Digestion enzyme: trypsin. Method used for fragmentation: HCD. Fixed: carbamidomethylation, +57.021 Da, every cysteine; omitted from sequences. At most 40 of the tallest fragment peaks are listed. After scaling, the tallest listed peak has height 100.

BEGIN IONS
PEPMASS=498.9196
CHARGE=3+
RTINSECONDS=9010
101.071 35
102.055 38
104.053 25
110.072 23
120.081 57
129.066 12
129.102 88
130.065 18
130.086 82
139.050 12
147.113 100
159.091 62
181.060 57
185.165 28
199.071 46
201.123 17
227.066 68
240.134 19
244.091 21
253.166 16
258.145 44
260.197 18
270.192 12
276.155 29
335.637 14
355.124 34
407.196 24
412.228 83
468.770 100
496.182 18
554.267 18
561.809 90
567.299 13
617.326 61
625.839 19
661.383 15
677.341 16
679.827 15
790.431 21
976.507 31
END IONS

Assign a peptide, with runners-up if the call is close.
EDQWIRIFMEK
Confidence: very high

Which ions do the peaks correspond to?
Imm-Q	101.07
a1	102.06
Imm-M	104.05
Imm-F	120.08
y1-18	129.10
y1-17	130.09
y1	147.11
Imm-W	159.09
b2-18	227.07
internal-DQ	244.09
y2-18	258.15
internal-IR	270.19
y2	276.16
b3-18	355.12
y3	407.20
y6^2	412.23
y7^2	468.77
y4	554.27
y8^2	561.81
y9-17^2	617.33
y9^2	625.84